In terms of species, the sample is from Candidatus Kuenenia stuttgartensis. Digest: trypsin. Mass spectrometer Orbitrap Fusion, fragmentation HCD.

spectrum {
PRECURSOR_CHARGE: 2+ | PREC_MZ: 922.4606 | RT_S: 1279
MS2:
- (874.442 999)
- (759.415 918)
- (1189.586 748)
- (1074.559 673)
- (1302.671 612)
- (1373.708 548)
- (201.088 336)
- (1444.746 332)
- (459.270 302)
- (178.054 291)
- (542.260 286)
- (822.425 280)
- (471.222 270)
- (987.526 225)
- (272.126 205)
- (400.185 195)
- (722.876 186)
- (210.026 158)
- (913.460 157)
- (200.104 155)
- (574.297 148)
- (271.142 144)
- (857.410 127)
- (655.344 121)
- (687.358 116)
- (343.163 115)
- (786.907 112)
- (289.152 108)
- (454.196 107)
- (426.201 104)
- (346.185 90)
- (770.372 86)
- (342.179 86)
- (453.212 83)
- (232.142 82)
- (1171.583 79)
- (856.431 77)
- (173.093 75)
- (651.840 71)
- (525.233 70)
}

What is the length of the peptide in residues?
Length: 18 residues.

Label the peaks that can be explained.
y2 +GR 232.142; y3 +N 346.185; y4 +L 459.270; y5 +D 574.297; y7 +GK 759.415; y8 +N[Deamidated] 874.442; y9 +L 987.526; y10 +S 1074.559; y11 +D 1189.586; y12 +L 1302.671; y12^2+ 651.840; y13 +A 1373.708; y13^2+ 687.358; y14 +A 1444.746; y14^2+ 722.876; y15^2+ +Q 786.907; y16^2+ +A 822.425; b2 +AE 201.088; b3 +A 272.126; b4 +Q 400.185; b5 +A 471.222; b6 +A 542.260; b7 +L 655.344; b8 +D 770.372; b9 +S 857.410; y8-H2O 856.431; y11-H2O 1171.583; b5-H2O 453.212; b5-NH3 454.196; b6-NH3 525.233; a2 173.093; p-H2O^2+ 913.460; AQ internal 200.104; AQA internal 271.142; AQAA internal 342.179; DLN internal 343.163

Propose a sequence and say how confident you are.
AEAQAALDSLN[Deamidated]GKDLNGR
ID confidence: firm, 99%

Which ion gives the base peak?
The peak at m/z 874.442 is y8: the last 8 residues (NGKDLNGR), charge 1+.